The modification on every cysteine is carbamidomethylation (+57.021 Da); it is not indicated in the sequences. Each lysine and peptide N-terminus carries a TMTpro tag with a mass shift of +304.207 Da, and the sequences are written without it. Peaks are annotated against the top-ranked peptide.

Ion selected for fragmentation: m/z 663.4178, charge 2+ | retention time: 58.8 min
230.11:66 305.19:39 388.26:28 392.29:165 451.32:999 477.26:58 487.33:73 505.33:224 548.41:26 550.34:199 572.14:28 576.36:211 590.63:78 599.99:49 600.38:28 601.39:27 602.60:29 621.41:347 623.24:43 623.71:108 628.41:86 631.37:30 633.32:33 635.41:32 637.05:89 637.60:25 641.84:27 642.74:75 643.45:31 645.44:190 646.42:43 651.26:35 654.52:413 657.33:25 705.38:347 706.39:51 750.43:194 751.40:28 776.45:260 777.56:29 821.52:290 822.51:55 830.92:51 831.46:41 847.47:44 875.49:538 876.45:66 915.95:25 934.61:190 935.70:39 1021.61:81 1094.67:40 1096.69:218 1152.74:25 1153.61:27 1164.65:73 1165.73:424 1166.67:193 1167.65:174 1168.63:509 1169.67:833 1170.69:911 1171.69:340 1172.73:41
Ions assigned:
- 451.32: y1
- 550.34: y2
- 621.41: y3
- 750.43: y4
- 821.52: y5
- 934.61: y6
- 392.29: b1
- 505.33: b2
- 576.36: b3
- 705.38: b4
- 776.45: b5
- 875.49: b6
- 487.33: b2-H2O
- 477.26: a2
- 548.41: a3
- 847.47: a6
- 654.52: precursor-H2O++
- 706.39: b4 isotope
- 751.40: y4 isotope
- 777.56: b5 isotope
- 822.51: y5 isotope
- 876.45: b6 isotope
- 935.70: y6 isotope
Peptide: SIAEAVK
Estimated probability: 0.99
Other candidates: none found
Elemental formula: C47[13C]14H106N10[15N]4O17
Calculated mass: 1324.8211 Da
Precursor error: -0.1 ppm
Share of listed intensity explained: 48%
Bond coverage: 6 of 6
Neutral mass: 1324.821 Da
Order not shown by the fragments: none

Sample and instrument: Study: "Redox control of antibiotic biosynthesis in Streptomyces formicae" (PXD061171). The biological source of the sample is Streptomyces formicae. Sample conditions: material: whole-cell biomass; medium: SFM agar; time: 5 days growth. The sample was digested using trypsin. Instrument used: Orbitrap Eclipse. Fragmentation used: CID. Expect fragment mass errors of up to 0.5 m/z.